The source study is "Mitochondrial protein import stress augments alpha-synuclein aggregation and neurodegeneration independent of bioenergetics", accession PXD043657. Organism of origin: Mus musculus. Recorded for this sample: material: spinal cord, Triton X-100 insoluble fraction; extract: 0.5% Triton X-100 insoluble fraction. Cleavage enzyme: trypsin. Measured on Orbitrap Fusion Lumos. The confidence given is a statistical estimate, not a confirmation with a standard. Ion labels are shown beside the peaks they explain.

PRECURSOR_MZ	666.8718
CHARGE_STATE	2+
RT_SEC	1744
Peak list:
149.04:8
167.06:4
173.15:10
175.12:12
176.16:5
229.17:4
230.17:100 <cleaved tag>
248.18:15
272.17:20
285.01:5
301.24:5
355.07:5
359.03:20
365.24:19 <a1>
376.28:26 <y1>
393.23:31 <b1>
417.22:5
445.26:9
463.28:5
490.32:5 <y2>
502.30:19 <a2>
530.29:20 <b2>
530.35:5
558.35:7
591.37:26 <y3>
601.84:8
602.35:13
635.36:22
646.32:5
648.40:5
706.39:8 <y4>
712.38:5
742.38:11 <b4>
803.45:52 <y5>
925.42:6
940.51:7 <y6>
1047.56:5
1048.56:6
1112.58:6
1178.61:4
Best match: (+229.16)-YHPDTNK(+229.16)
Confidence: very high, 99%
Chemical formula: C54[13C]8H95N13[15N]2O17; Calculated monoisotopic mass: 1331.7239 Da; Error: +3.8 ppm; Matched intensity: 59%; Protein: DnaJ homolog subfamily A member 3, mitochondrial (Dnaja3, Q99M87); Location: 120-126; Protein's organism: Mus musculus; Measured neutral mass: 1331.729 Da